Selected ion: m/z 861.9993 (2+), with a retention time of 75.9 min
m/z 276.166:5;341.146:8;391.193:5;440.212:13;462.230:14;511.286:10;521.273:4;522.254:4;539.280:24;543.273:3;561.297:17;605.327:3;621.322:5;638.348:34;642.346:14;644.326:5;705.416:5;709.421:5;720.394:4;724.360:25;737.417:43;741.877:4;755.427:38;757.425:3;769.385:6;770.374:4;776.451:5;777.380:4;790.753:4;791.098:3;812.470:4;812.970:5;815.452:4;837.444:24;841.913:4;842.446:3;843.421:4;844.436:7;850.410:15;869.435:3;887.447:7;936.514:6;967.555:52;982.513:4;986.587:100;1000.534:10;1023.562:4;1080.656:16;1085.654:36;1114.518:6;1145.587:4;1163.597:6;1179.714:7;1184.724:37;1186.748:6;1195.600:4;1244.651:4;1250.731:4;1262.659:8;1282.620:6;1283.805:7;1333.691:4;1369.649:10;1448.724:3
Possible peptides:
1. VPDQVVVPIASGSLLTK | 0.90
PTMs: none
Calculated monoisotopic mass: 1721.9927 Da
Mass error: -5.0 ppm
Intensity explained: 52%
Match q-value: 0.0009
Neutral mass: 1721.984 Da
Order taken from the database: P2-Q4, P8-I9, S11-K17
Peak identities: 341.146 (int. PDQ), 440.212 (b4), 511.286 (a5), 521.273 (b5-H2O), 522.254 (b5-NH3), 539.280 (b5), 621.322 (b6-NH3), 638.348 (b6), 705.416 (y7), 709.421 (a7), 720.394 (b7-NH3), 737.417 (b7), 755.427 (y15-NH3^2+), 776.451 (y8), 812.470 (y16^2+), 812.970 (y16^2+ isotope), 986.587 (y10), 1085.654 (y11), 1184.724 (y12)

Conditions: Digestion: trypsin. MS2 spectra: CID, acquired on LTQ Orbitrap Velos.